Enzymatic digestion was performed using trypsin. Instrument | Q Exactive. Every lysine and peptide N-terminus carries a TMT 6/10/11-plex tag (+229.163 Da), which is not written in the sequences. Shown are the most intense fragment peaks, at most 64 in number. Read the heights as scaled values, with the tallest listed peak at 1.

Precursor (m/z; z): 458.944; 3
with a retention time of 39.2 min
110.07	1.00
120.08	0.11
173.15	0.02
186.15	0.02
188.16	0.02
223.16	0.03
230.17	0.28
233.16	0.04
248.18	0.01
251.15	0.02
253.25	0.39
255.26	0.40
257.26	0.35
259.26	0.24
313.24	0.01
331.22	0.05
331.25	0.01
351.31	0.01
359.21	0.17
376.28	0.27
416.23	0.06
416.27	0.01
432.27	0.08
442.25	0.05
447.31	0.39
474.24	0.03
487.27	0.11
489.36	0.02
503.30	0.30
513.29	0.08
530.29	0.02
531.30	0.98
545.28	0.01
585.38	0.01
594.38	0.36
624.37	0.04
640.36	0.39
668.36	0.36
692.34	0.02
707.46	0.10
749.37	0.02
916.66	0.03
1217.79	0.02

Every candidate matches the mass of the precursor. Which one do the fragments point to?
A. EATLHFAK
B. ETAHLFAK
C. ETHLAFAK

The answer is ETAHLFAK, option B. Matched b and y fragment ions: 5 for A, 7 for B and 4 for C.

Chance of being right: 99%
Marked peaks: Imm-H at 110.07, b3 at 531.30, a4 at 640.36, y2 at 447.31, b4 at 668.36, y3 at 594.38, a3 at 503.30, whole tag at 230.17, y1 at 376.28, b1 at 359.21, Imm-F at 120.08, y4 at 707.46, a2 at 432.27, b3-H2O at 513.29, a1 at 331.22, b2-H2O at 442.25, internal HL-CO at 223.16, internal HL at 251.15